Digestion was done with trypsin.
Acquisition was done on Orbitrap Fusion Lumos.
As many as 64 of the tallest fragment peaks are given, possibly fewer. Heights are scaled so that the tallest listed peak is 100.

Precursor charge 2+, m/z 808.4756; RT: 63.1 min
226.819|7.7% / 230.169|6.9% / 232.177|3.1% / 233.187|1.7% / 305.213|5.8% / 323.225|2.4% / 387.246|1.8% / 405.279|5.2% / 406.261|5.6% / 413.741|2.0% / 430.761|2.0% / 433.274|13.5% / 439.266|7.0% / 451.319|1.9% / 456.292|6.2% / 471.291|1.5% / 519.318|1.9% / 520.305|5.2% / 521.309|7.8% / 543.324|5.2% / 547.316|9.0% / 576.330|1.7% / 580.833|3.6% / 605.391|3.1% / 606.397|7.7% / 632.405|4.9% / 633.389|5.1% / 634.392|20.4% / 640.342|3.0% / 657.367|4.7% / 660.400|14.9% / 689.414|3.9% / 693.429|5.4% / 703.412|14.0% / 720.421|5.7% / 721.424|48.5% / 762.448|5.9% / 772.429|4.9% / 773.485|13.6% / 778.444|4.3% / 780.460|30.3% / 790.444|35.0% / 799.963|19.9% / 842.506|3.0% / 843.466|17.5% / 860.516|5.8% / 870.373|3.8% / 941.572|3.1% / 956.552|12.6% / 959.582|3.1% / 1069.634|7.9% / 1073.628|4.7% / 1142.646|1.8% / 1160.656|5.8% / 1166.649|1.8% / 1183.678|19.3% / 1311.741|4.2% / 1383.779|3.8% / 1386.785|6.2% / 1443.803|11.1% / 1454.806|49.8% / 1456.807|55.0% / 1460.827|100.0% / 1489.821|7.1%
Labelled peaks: [(799.963, "precursor-NH3 2+"), (1183.678, "y11"), (843.466, "y8"), (660.400, "b3"), (773.485, "b4"), (433.274, "b1"), (956.552, "y9"), (547.316, "b2"), (1069.634, "y10"), (439.266, "y4-NH3"), (456.292, "y4"), (1160.656, "b8"), (860.516, "b5"), (305.213, "tag ion"), (543.324, "y5"), (405.279, "a1"), (632.405, "a3"), (1073.628, "b7"), (657.367, "y6"), (941.572, "b6-H2O"), (959.582, "b6"), (640.342, "y6-NH3"), (842.506, "b5-H2O"), (519.318, "a2"), (1166.649, "y11-NH3"), (1142.646, "b8-H2O")]
Top candidate: (+304.21)-QNLISVNSPIAR (confidence 99%)
Chemical formula: C64[13C]7H123N19[15N]2O21
Calculated monoisotopic mass: 1614.9378 Da
Precursor error: -0.7 ppm
Explained intensity: 29%
Backbone bonds with an ion: 8 of 11
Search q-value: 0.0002
Stretches of unproven order: P9-R12